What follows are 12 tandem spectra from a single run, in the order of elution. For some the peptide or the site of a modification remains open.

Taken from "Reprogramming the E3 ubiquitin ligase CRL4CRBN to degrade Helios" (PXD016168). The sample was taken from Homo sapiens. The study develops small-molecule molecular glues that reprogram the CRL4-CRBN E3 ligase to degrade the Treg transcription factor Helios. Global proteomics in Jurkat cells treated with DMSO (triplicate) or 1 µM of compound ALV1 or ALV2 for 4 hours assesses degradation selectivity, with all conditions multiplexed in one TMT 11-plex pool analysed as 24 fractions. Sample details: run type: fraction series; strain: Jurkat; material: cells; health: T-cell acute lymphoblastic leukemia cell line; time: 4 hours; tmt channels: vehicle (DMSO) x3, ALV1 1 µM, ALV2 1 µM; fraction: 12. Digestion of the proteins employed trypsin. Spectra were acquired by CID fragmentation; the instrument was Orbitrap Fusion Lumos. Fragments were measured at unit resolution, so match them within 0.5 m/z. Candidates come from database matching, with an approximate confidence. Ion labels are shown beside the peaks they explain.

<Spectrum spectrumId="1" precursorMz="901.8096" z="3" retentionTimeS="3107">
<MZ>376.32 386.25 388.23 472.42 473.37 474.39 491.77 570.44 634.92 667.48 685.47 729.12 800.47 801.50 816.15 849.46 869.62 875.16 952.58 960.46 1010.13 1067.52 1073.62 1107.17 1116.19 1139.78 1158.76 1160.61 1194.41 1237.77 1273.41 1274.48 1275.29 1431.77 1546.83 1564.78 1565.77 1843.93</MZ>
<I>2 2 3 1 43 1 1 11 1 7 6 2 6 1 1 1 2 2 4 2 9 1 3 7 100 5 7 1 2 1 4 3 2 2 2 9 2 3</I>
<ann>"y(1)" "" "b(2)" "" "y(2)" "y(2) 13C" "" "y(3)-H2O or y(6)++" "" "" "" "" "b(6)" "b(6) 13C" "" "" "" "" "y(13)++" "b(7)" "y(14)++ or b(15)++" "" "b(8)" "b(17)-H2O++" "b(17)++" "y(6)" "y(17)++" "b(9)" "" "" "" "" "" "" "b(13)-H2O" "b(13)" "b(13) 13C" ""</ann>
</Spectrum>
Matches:
- [+229.1629]-SAPAEDC[+57.0215]ISSSTEPK[+229.1629]PDPK[+229.1629] (prob. 99%)
Observed mass: 2702.407 Da; Peptide ends: one end was not made by the enzyme; Stretches of unproven order: S1-A2, P3-D6, S10-E13, P14-D17

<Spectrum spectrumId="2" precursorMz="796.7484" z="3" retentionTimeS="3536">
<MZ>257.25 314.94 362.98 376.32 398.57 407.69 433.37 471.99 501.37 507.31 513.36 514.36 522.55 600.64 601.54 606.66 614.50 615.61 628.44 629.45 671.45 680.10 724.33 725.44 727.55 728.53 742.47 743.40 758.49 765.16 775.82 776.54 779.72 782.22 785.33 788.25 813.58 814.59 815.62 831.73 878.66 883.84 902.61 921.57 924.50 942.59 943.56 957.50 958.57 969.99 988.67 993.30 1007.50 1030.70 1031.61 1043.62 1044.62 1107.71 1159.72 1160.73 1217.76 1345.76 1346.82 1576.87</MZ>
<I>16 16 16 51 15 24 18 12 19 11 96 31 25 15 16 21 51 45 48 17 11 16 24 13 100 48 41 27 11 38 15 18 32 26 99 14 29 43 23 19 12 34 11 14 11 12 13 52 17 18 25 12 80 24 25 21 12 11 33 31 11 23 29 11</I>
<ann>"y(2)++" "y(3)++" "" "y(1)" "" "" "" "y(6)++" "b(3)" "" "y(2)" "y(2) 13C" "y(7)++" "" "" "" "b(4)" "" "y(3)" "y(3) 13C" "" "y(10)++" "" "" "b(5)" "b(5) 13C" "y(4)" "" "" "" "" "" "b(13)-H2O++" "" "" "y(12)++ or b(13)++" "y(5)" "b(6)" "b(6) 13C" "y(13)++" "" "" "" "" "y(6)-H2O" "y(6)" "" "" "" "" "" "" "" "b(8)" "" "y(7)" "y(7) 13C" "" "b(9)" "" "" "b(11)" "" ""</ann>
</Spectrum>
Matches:
- [+229.1629]-GTILISSEEGETEANN[+0.9840]HK[+229.1629] (prob. 95%)
Observed mass: 2387.223 Da; Stretches of unproven order: G1-I3, S7-E8, G10-E11

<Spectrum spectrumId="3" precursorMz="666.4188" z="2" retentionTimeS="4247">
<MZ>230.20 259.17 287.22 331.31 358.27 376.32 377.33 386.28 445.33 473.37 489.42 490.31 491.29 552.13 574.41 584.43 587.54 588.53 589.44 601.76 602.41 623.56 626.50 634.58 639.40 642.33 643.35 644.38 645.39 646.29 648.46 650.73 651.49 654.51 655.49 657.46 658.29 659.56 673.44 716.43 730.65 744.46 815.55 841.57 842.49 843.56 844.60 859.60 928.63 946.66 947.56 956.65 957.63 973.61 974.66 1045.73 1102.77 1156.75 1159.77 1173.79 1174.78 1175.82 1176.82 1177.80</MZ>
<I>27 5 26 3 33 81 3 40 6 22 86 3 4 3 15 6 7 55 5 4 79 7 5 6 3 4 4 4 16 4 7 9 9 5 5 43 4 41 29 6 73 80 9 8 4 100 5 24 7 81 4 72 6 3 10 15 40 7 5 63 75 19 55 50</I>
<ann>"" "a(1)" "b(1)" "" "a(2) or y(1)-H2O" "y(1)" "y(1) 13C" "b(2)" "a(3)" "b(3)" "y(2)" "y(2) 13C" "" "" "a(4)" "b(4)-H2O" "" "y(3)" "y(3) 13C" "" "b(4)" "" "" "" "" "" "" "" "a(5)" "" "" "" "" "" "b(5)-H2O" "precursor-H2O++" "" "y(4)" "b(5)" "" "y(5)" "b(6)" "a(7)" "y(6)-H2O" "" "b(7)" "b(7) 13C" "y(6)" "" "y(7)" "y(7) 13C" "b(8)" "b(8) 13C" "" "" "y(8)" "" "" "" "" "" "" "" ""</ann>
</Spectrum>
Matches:
- [+229.1629]-GVSEAAVLK[+229.1629] (prob. 99%)
Observed mass: 1330.823 Da; Stretches of unproven order: none

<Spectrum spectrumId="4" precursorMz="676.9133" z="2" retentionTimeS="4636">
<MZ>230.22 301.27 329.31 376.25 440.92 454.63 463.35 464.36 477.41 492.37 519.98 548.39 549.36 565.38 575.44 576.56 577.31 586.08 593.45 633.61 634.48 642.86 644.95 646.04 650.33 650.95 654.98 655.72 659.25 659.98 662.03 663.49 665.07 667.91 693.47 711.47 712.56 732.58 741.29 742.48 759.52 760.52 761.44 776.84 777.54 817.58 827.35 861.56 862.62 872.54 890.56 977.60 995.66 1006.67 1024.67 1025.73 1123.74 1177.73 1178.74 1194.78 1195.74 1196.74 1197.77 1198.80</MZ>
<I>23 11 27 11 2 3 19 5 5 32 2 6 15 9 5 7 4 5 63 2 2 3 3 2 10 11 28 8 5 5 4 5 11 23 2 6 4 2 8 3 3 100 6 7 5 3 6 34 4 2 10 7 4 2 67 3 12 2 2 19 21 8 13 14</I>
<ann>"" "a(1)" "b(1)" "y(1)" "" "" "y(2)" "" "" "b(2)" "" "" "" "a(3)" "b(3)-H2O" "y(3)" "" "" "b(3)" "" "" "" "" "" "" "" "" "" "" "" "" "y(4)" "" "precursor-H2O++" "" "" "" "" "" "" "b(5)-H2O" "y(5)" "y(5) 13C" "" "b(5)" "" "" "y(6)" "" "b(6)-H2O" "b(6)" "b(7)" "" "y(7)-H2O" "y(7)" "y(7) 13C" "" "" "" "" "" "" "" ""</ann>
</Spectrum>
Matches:
- [+229.1629]-VYTPSISK[+229.1629] (prob. 99%)
Observed mass: 1351.812 Da; Stretches of unproven order: none

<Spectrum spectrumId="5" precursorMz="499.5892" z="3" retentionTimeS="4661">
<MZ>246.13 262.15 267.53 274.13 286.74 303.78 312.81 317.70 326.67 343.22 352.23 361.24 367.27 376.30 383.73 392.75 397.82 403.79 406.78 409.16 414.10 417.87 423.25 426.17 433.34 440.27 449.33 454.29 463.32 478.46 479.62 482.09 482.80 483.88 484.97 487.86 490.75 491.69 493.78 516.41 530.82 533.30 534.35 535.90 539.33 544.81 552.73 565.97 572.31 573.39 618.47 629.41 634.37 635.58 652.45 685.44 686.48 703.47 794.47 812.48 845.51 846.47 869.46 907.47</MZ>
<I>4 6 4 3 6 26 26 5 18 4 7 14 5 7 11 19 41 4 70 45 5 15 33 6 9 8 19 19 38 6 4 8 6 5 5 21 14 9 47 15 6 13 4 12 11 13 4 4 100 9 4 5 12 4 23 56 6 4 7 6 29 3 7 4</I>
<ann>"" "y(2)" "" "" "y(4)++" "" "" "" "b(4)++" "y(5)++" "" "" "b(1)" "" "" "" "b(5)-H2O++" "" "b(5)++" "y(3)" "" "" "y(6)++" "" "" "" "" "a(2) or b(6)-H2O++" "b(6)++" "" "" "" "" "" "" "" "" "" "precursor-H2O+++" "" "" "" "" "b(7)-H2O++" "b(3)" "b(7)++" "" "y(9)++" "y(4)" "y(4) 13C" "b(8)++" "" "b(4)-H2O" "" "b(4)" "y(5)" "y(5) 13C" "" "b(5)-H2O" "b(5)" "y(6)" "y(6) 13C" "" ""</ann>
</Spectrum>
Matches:
- [+229.1629]-HN[+0.9840]GIC[+57.0215]IYFSR (prob. 98%)
Observed mass: 1495.746 Da; Stretches of unproven order: N2-G3, S9-R10

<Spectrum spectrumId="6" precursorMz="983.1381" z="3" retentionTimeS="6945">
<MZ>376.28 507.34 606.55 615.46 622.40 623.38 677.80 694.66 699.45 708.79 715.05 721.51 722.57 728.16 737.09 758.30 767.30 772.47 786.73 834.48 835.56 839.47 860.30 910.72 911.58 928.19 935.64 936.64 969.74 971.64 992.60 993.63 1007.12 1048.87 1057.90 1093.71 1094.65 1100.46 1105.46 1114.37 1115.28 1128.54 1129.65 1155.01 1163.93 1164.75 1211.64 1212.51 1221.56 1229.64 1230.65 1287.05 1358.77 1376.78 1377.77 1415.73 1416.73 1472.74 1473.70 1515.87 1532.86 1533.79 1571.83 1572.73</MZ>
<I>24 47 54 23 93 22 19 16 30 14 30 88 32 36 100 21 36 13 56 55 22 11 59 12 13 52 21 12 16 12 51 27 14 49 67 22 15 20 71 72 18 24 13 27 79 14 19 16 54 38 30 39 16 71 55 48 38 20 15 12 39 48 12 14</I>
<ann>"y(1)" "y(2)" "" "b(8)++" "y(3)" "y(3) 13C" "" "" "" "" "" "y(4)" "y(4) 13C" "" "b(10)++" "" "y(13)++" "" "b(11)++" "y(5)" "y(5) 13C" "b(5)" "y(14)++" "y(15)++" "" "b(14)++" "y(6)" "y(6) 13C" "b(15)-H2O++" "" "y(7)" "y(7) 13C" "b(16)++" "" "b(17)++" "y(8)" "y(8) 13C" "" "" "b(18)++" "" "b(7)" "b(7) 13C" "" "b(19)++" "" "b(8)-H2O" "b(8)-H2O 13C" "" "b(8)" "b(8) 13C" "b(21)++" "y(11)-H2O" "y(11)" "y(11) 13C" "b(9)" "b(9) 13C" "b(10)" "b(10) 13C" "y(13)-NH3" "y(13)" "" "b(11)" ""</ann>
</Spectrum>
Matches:
- [+229.1629]-HTQENC[+57.0215]ETWGVN[-17.0265]GETGTLVDMK[+229.1629] (prob. 70%)
Observed mass: 2946.392 Da

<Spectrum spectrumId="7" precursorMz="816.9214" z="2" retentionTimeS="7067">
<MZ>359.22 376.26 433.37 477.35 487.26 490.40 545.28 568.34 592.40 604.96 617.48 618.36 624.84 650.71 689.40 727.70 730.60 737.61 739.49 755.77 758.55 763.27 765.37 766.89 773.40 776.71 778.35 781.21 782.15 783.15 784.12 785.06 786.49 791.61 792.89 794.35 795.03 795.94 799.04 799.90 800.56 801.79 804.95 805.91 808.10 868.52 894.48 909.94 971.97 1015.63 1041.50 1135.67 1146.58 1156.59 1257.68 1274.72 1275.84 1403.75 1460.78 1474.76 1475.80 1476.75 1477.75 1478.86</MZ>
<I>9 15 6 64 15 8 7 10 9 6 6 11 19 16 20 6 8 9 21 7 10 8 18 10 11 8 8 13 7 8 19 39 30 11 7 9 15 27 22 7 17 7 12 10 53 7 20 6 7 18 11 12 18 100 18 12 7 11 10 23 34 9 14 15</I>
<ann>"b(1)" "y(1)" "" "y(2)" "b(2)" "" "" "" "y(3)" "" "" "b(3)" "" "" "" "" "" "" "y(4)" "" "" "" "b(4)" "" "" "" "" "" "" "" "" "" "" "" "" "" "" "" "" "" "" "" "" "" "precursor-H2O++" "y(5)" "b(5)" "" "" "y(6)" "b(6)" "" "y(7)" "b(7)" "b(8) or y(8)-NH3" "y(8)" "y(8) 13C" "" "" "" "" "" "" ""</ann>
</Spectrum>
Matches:
- [+229.1629]-Q[+0.9840]QMFEFDTK[+229.1629] (prob. 95%)
- [+229.1629]-QQ[+0.9840]MFEFDTK[+229.1629] (prob. 5%)
Observed mass: 1631.828 Da; Stretches of unproven order: none

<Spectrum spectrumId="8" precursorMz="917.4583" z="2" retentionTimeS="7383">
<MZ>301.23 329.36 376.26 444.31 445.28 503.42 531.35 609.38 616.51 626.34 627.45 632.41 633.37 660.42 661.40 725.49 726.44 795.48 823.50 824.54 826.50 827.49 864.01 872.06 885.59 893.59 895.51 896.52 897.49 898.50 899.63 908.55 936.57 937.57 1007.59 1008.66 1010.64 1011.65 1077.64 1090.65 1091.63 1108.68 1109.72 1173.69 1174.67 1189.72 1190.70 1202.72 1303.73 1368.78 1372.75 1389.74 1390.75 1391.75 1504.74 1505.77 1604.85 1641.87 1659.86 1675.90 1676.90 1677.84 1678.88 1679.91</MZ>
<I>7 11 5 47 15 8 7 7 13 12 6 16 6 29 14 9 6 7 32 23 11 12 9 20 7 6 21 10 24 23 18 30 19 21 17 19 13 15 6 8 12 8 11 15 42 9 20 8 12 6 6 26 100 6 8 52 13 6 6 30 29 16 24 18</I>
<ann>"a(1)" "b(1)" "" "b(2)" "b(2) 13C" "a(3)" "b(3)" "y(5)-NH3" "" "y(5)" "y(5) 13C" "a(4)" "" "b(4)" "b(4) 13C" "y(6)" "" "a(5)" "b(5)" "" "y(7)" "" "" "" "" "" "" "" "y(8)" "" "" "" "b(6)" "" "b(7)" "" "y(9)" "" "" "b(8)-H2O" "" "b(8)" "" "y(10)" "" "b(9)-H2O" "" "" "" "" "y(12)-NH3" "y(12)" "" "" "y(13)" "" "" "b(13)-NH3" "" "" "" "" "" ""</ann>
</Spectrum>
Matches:
- [+229.1629]-VDSEYIATVC[+57.0215]GSFR as its M+1 isotope (prob. 99%)
Observed mass: 1832.902 Da (M+1 peak); Stretches of unproven order: C10-R14

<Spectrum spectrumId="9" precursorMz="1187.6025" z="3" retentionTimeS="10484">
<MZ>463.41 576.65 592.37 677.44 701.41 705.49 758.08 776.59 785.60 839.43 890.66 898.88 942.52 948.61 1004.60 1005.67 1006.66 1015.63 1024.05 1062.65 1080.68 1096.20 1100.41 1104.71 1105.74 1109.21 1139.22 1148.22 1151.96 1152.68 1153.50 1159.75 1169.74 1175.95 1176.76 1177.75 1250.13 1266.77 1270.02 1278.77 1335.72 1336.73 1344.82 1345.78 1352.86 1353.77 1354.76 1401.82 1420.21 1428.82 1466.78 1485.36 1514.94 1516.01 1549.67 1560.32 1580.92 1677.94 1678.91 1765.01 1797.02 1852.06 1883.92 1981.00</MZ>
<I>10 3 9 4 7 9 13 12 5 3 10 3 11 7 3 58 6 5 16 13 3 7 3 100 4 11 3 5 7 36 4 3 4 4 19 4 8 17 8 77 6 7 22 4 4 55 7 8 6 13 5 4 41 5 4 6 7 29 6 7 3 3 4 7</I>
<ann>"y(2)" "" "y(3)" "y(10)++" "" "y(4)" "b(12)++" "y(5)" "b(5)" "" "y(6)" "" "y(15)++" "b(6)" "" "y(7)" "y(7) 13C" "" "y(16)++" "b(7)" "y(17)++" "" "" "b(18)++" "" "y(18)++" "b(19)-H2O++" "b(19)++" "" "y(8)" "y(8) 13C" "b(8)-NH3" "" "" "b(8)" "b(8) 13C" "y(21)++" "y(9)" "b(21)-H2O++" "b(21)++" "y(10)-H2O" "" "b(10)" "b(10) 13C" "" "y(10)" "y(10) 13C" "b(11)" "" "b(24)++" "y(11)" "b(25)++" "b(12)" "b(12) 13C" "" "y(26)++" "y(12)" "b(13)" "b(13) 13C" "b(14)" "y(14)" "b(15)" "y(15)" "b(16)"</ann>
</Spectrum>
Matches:
- [+229.1629]-VITNQYNNPAGLYSSENISNFN[+0.9840]NALESK[+229.1629] (prob. 65%)
- [+229.1629]-VITNQYNNPAGLYSSENISNFNN[+0.9840]ALESK[+229.1629] (prob. 25%)
- [+229.1629]-VITNQYNNPAGLYSSENISN[+0.9840]FNNALESK[+229.1629] (prob. 5%)
Observed mass: 3559.786 Da

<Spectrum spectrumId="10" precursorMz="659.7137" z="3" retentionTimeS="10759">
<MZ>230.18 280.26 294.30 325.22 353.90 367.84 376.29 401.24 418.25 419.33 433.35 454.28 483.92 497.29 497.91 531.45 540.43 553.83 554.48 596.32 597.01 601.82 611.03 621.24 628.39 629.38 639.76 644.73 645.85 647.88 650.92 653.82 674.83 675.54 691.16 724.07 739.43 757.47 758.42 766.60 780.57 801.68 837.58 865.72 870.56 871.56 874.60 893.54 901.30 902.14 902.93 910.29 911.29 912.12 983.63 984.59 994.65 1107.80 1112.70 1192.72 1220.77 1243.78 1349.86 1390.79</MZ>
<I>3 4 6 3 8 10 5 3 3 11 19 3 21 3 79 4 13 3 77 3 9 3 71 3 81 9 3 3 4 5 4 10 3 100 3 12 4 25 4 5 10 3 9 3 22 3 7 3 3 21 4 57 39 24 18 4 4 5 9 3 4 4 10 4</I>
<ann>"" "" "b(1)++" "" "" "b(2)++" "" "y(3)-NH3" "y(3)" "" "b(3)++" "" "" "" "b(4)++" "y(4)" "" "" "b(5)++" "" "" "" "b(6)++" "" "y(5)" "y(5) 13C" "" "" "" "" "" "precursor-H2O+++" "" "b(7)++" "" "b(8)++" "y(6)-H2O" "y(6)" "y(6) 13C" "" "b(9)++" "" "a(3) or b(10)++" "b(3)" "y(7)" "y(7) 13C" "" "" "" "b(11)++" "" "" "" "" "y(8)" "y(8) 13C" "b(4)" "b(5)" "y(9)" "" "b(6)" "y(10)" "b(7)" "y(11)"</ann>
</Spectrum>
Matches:
- [+229.1629]-K[+229.1629]FMELLEPLNER (prob. 99%)
Observed mass: 1976.119 Da; Peptide ends: one end was not made by the enzyme; Stretches of unproven order: N10-E11

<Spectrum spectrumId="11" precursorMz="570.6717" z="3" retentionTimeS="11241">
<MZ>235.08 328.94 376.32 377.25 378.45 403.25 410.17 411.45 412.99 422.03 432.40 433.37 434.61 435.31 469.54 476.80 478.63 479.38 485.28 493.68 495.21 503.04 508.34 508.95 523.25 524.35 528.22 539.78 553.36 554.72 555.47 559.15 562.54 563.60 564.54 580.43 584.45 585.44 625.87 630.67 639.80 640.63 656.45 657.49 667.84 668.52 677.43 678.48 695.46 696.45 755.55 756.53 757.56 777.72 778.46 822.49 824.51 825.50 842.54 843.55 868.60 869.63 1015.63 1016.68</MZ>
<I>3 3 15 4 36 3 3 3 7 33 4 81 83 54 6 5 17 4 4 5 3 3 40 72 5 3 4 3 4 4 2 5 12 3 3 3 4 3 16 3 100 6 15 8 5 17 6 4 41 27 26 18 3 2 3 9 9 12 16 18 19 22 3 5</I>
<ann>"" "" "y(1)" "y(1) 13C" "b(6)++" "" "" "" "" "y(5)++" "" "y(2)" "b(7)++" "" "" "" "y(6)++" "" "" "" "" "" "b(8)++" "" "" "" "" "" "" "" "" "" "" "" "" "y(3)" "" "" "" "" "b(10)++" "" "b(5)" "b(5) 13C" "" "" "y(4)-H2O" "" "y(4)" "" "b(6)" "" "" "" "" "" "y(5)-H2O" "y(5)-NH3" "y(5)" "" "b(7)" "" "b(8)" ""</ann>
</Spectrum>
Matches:
- [+229.1629]-GNVGVVLFN[+0.9840]FGK[+229.1629] (prob. 98%)
Observed mass: 1708.993 Da; Stretches of unproven order: G1-V5

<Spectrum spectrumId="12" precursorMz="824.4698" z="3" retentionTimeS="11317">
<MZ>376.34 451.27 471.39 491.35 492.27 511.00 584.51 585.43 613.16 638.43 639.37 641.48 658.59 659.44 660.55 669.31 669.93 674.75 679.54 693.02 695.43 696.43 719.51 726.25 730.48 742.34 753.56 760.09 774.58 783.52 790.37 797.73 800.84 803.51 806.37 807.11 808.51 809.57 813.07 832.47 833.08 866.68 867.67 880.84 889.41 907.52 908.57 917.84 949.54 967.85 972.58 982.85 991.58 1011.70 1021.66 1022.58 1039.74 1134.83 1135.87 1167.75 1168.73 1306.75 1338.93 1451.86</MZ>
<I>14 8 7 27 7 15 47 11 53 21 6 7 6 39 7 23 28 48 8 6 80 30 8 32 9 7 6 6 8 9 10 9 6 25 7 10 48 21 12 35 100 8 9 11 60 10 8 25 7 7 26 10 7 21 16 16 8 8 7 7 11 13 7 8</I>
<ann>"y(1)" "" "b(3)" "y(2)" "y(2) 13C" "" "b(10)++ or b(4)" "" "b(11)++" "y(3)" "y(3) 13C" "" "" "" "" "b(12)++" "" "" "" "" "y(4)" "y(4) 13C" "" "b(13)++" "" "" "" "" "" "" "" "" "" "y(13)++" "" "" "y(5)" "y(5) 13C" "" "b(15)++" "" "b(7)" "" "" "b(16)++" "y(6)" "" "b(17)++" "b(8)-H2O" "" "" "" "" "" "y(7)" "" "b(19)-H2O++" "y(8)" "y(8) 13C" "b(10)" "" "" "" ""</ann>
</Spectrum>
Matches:
- [+229.1629]-GIALPANTAEGLLNVIGM[+15.9949]DK[+229.1629] (prob. 99%)
Observed mass: 2470.388 Da; Stretches of unproven order: G1-A3, L4-N7, T8-E10